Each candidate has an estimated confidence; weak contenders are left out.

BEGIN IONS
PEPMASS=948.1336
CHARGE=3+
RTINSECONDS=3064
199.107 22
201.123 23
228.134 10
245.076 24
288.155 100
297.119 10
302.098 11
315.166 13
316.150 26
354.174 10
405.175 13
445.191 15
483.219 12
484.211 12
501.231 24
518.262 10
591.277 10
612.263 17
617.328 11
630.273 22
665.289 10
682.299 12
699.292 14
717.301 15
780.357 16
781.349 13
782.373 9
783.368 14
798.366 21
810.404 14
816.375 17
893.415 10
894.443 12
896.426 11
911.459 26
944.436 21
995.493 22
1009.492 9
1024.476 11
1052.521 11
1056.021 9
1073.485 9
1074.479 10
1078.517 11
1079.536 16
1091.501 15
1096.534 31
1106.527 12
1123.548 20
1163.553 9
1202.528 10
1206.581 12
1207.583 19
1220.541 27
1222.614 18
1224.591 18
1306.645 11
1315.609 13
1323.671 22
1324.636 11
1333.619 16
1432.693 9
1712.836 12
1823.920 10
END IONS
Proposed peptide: SLDEGQSVQFEIVQGQKGPQADNVTPA (0.99)
Modified residues: none; Molecular formula: C121H192N34O45; Precursor mass error: +0.3 ppm; Backbone bonds with an ion: 12 of 26; From protein: Major cold shock protein, ssDNA-binding property (cspA, Q0RAX7); Position in protein: 41-67; Observed mass: 2841.379 Da; Order taken from the database: S1-L2, G5-Q6, Q14-V24, T25-A27
Peak identities: {"y3": 288.155, "b2": 201.123, "b3": 316.150, "b4": 445.191, "b6": 630.273, "b7": 717.301, "b8": 816.375, "b9": 944.436, "b10": 1091.501, "b11": 1220.541, "b12": 1333.619, "b13": 1432.693, "y9-H2O": 894.443, "y11-H2O": 1079.536, "b5-H2O": 484.211, "b6-H2O": 612.263, "b7-H2O": 699.292, "b8-H2O": 798.366, "b10-H2O": 1073.485, "b10-NH3": 1074.479, "b11-H2O": 1202.528, "b12-H2O": 1315.609, "int. TP": 199.107, "int. VQ": 228.134, "int. DE": 245.076, "int. DEG": 302.098, "int. QSV": 315.166, "int. GPQA": 354.174, "int. QFE": 405.175, "int. QFEI": 518.262}

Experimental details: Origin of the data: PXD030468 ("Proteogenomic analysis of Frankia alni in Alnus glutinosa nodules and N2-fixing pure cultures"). The sample was sourced from Frankia alni. Experimental condition: strain: ACN14a. Protease for the digest: trypsin. Mass spectrometer used: Q Exactive HF.